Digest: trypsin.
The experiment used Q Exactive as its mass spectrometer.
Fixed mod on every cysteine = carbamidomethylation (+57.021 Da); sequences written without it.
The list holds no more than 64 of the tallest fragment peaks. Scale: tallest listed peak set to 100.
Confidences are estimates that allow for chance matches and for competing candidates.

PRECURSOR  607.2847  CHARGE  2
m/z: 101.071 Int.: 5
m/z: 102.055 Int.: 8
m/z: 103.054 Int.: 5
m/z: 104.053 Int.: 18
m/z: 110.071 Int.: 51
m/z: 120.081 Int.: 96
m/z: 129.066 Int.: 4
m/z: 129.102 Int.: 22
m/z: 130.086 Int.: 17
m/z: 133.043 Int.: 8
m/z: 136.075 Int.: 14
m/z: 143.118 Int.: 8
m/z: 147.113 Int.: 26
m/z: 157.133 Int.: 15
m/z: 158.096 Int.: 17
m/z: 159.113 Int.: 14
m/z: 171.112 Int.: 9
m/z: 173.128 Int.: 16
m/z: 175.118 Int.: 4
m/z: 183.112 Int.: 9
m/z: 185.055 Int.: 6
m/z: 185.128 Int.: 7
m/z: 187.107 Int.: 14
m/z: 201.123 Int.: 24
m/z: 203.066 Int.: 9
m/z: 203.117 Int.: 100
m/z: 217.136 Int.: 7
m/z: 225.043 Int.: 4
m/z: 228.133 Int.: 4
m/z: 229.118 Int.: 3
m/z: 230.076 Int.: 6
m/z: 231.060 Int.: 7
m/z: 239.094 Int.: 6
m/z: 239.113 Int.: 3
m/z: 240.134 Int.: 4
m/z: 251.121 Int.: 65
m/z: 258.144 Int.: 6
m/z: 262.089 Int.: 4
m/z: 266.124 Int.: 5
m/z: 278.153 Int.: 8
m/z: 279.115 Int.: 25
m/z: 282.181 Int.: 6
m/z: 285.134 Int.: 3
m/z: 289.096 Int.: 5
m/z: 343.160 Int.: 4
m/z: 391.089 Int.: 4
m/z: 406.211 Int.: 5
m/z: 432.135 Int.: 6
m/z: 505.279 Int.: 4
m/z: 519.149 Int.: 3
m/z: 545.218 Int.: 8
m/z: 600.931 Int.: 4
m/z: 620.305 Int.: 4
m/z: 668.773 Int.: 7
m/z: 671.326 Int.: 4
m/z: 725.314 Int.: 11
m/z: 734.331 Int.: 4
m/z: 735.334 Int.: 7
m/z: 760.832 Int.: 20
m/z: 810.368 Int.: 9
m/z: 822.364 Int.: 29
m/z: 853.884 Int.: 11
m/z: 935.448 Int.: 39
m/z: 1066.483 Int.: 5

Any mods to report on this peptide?
No modification to report.

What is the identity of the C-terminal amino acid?
That is lysine (K).

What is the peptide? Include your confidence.
FMLSDDNLMK
How sure: very high, 99%

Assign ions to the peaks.
104.053 is immonium M | 120.081 is immonium F | 129.102 is y1-H2O | 130.086 is y1-NH3 | 147.113 is y1 | 251.121 is a2 | 278.153 is y2 | 279.115 is b2 | 343.160 is internal DNL | 432.135 is internal SDDN | 505.279 is y4 | 620.305 is y5 | 735.334 is y6 | 822.364 is y7 | 935.448 is y8 | 1066.483 is y9

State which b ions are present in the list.
b2.

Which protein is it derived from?
Phosphotransferase (bma-hxk-1.3, A0A0J9XXK8), residues 30 to 39.

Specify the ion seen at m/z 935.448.
The peak at m/z 935.448 comes from y8, that is, the last 8 residues (LSDDNLMK), charge 1+.

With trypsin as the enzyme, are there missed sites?
None present.